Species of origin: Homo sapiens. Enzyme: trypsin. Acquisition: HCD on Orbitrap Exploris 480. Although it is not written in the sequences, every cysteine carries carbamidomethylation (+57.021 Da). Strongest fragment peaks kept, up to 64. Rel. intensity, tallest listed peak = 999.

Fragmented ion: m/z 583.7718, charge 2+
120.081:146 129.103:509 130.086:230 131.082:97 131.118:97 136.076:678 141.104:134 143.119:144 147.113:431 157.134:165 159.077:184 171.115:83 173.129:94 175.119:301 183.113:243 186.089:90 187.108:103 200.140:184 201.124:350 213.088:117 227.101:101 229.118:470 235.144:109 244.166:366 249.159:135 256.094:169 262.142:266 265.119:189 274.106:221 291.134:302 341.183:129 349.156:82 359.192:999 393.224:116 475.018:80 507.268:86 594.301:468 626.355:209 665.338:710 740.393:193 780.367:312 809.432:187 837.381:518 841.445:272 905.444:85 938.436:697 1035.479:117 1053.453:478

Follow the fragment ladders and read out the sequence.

The precursor sits at m/z 583.7718 with charge 2+, so the neutral mass is 1165.529 Da.

y ladder from the C-terminus, baseline water + proton = 19.018:
y1 175.119: +156.101 = R
y3 393.224: +218.105 = perhaps A + F (order unknown)
y4 507.268: +114.044 = N
y5 594.301: +87.033 = S
y6 665.338: +71.037 = A
y7 780.367: +115.029 = D
y8 837.381: +57.014 = G
y9 938.436: +101.055 = T
y10 1053.453: +115.017 = D
Intact peptide (MH+) less the final y ion: 113.08 = L/I

Sequence with mass gaps: LDTGDASN(218.105 Da)R. Each L may be isoleucine.

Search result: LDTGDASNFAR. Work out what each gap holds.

218.105: FA, 218.106 by calculation
Its calculated mass is 1165.536 Da, and the precursor gives 1165.529.

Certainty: probable
Annotation: 665.338 (y6); 938.436 (y9); 837.381 (y8); 1053.453 (y10); 229.118 (b2); 594.301 (y5); 201.124 (a2); 780.367 (y7); 175.119 (y1); 274.106 (internal DTG); 256.094 (internal DTG-H2O); 120.081 (imm. F); 393.224 (y3); 507.268 (y4)